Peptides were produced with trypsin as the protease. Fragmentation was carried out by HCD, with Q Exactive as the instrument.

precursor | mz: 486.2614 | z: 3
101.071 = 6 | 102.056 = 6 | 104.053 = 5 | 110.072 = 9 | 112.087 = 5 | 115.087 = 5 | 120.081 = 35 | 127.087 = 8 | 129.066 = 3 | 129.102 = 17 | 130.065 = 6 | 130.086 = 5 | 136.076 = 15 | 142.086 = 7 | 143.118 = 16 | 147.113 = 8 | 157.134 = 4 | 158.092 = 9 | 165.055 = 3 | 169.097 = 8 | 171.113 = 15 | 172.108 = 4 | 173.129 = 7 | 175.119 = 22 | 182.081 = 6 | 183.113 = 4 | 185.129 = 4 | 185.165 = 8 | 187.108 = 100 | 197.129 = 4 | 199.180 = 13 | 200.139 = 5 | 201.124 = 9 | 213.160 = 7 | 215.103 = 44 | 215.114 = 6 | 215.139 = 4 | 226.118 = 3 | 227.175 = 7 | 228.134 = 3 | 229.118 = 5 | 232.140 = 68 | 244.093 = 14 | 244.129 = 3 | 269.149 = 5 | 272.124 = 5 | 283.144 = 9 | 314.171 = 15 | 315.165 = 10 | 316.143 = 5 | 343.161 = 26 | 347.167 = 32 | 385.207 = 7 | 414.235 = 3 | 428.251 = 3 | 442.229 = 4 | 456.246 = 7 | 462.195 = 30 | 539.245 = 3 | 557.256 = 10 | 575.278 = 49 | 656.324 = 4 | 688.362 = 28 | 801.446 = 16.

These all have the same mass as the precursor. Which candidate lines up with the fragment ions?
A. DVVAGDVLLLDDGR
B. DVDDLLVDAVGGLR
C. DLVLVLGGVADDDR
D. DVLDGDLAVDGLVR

A = DVVAGDVLLLDDGR. b and y ion matches: 13 for A, 2 for B, 2 for C and 2 for D.

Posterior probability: 0.99
Peak assignments: a_2 187.108 | y_2 232.140 | y_5 575.278 | b_2 215.103 | y_3 347.167 | y_4 462.195 | y_6 688.362 | VAGD internal 343.161 | y_1 175.119 | y_7 801.446 | VA-CO internal 143.118 | VA internal 171.113 | b_3 314.171 | AGD internal 244.093 | LL-CO internal 199.180 | b_6 557.256 | y_1-NH3 158.092 | LD-CO internal 201.124 | VL-CO internal 185.165 | VL internal 213.160 | b_4 385.207 | LL internal 227.175 | AG-CO internal 101.071 | y_2-NH3 215.114 | GDV internal 272.124 | LD internal 229.118 | imm. R-NH3 112.087 | b_7 656.324 | b_5 442.229 | VAG internal 228.134 | AG internal 129.066 | a_5 414.235 | b_6-H2O 539.245